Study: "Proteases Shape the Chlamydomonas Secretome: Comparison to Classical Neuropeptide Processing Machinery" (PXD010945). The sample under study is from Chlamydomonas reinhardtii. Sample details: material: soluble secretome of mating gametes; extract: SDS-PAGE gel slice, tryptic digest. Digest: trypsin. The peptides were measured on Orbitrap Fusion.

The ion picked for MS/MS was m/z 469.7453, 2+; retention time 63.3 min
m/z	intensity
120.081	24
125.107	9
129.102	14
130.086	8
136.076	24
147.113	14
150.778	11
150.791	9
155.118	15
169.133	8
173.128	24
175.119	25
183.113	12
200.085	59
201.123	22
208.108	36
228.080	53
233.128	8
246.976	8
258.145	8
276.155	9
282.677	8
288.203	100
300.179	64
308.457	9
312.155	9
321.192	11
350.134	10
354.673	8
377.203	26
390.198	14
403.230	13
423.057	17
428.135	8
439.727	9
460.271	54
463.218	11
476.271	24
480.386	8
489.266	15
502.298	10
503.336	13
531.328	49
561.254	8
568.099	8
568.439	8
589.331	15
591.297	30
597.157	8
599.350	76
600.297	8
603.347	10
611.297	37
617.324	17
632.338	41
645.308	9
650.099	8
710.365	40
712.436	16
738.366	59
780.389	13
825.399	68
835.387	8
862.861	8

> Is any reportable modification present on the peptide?
Nope.

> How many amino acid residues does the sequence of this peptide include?
Residues: 8.

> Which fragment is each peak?
120.081  imm(F)
129.102  y1-H2O
130.086  y1-NH3
147.113  y1
173.128  a2
183.113  b2-H2O
201.123  b2
258.145  y2-H2O
276.155  y2
350.134  internal SFD
377.203  y3
463.218  b4
476.271  y4
591.297  y5
738.366  y6
825.399  y7

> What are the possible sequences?
LSFDVTEK 0.99
Likely co-fragmented peptide: QPIPVDLR, charge 2, m/z 469.28; its peaks: y1 175.119, y2 288.203, y3 403.230, y4 502.298, y5 599.350, y6 712.436